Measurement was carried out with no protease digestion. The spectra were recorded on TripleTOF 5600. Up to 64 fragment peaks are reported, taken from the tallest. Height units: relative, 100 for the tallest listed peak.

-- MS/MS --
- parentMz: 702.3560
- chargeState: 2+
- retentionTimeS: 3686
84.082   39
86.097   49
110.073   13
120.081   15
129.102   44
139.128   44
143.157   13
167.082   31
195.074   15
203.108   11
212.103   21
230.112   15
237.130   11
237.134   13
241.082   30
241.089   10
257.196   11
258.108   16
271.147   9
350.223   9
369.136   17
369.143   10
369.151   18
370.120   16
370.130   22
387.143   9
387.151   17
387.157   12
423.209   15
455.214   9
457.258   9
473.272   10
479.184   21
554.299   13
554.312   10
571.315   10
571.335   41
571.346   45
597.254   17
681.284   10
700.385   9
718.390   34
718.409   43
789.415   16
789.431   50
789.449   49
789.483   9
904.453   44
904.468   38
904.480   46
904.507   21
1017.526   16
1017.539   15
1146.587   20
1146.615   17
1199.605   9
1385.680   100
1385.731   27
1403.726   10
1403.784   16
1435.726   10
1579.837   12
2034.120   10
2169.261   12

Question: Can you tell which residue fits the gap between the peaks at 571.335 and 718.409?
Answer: Difference 147.074, in line with phenylalanine (F) (residue mass 147.068).

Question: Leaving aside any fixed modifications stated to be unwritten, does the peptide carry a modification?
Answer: No, none.

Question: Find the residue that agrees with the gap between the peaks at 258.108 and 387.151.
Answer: Spacing 129.043 -> glutamate (E), residue mass 129.043.

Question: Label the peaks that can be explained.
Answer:
* 571.335 = y4+
* 718.409 = y5+ +F
* 789.449 = y6+ +A
* 904.468 = y7+ +D
* 1146.587 = y9+ +EI
* 258.108 = b2+ +QE
* 387.151 = b3+ +E
* 1199.605 = b10+
* 457.258 = y3-NH3+
* 554.312 = y4-NH3+
* 241.082 = b2-NH3+
* 369.143 = b3-H2O+
* 370.120 = b3-NH3+
* 597.254 = b5-H2O+
* 230.112 = a2+
* 86.097 = imm. L/I
* 120.081 = imm. F

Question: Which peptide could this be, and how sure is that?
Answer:
* QEEIDAFPRLW, probability 99%

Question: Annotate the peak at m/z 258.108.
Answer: At m/z 258.108 the ion is b2+, which denotes the first 2 residues (QE), charge 1+.

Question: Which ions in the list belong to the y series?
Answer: y4, y5, y6, y7 and y9.

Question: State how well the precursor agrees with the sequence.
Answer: m/z calculated: 702.3513. Resulting error: +6.6 ppm.